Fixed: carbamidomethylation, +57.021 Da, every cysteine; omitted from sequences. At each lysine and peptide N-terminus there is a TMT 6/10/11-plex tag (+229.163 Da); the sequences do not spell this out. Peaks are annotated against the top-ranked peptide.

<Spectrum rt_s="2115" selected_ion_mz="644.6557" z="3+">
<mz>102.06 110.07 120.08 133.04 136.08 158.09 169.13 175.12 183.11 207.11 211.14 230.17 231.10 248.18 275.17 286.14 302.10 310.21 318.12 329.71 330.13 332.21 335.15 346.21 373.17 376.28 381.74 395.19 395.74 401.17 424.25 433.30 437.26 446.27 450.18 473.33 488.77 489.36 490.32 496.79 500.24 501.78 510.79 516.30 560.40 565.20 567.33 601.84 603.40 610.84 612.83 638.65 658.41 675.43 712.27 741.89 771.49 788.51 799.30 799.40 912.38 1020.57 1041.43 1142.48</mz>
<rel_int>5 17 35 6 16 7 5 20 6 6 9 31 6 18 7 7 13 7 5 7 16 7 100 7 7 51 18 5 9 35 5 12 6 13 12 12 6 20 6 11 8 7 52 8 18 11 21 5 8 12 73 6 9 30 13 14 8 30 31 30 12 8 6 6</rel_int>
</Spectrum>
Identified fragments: E immonium = 102.06; F immonium = 120.08; C(cam) immonium = 133.04; y(1)-NH3 = 158.09; y(1) = 175.12; whole tag = 230.17; TE internal = 231.10; y(2)-NH3 = 318.12; y(2) = 335.15; b(4) 2+ = 346.21; b(5) 2+ = 395.74; b(6)-H2O 2+ = 437.26; b(6) 2+ = 446.27; y(3) = 450.18; b(7)-H2O 2+ = 501.78; b(7) 2+ = 510.79; y(4) = 565.20; b(8) 2+ = 567.33; b(9)-H2O 2+ = 601.84; b(9) 2+ = 610.84; precursor-H2O 3+ = 638.65; y(5) = 712.27; b(11) 2+ = 741.89; y(6) = 799.30; b(12) 2+ = 799.40; y(7) = 912.38; b(7) = 1020.57; y(8) = 1041.43; y(9) = 1142.48
Candidates, best first: {"RGTFVTELSFDDCR": "almost certain"}
Modified residues: only the fixed ones; Formula: C80[13C]4H131N22[15N]O27S; Calculated monoisotopic mass: 1930.9410 Da; Mass error: +2.2 ppm; Share of listed intensity explained: 49%; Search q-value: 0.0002; Precursor neutral mass: 1930.945 Da; Residues the ladder does not order: R1-F4

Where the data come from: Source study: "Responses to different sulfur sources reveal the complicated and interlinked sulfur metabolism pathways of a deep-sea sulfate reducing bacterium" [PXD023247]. organism=Oceanidesulfovibrio marinus. Experimental condition: run type: fraction series; strain: CS1; material: cells. The peptides result from digestion with trypsin. Mass spectrometer Q Exactive Plus, fragmentation HCD.